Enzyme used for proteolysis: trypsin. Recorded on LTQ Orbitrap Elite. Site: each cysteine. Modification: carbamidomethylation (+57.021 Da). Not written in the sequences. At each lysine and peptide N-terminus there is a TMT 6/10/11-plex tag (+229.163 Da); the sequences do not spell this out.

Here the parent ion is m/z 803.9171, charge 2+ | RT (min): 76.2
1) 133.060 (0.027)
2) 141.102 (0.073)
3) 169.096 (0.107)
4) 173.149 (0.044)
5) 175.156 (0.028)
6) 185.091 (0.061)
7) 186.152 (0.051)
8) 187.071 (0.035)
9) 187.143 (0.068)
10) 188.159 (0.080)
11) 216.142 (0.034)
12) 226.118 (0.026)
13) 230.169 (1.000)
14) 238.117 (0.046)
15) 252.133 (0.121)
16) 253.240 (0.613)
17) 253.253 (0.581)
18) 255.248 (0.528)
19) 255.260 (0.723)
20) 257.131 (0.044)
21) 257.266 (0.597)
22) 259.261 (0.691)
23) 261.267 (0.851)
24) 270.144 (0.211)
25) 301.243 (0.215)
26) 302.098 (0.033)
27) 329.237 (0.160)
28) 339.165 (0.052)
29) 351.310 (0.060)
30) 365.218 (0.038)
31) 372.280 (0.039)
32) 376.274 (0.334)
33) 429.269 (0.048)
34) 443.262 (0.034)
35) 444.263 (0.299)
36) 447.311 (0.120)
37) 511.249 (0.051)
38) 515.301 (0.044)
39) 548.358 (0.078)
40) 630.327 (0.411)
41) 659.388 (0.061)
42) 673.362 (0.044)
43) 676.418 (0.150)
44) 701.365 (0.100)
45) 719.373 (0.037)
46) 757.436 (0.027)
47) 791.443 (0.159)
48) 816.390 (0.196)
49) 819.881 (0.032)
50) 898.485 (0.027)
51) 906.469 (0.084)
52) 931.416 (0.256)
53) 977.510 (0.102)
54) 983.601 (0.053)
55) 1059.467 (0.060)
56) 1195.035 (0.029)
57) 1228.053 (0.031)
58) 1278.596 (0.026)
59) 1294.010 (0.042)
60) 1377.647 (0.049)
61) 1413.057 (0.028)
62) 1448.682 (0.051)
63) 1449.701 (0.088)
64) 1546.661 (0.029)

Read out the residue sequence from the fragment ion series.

The precursor is at m/z 803.9171, its charge is 2+, and its neutral mass is 1605.820 Da.

y ladder, read from the C-terminal end, beginning with water plus a proton (19.018):
y1 376.274: +357.256 = K(+229.16)
y2 447.311: +71.037 = A
y3 548.358: +101.047 = T
y4 676.418: +128.060 = Q
y5 791.443: +115.025 = D
y6 906.469: +115.026 = a gap consistent with D
y7 977.510: +71.041 = A
y(n) 1278.596: +301.086 = residues not identified by this step
MH+ - last y ion: 328.23 = V with the terminal +229.16

b series (read from the N-terminus; start 1.007, a proton):
b1 329.237: +328.230 = V with the terminal +229.16
b2 444.263: +115.026 = D
b3 515.301: +71.038 = A
b4 630.327: +115.026 = D
b5 701.365: +71.038 = A
b6 816.390: +115.025 = a gap consistent with D
b7 931.416: +115.026 = D
b8 1059.467: +128.051 = Q
Last b -> MH+ - H2O (whole peptide): 529.35 = residues not identified by this step

These steps get as far as VDADA<gap 115.025>DQTAK, leaving the gaps open.

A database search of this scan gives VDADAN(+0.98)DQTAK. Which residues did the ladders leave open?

115.025: N(+0.98), 115.027 by calculation
The peptide's calculated mass is 1605.825 Da.

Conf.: 99%
Fragment ions: 230.17 cleaved tag; 301.24 a1; 302.10 DAD internal; 329.24 b1; 376.27 y1; 444.26 b2; 447.31 y2; 515.30 b3; 548.36 y3; 630.33 b4; 659.39 y4-NH3; 676.42 y4; 701.37 b5; 791.44 y5; 816.39 b6; 906.47 y6; 931.42 b7; 977.51 y7; 1059.47 b8; 1278.60 y10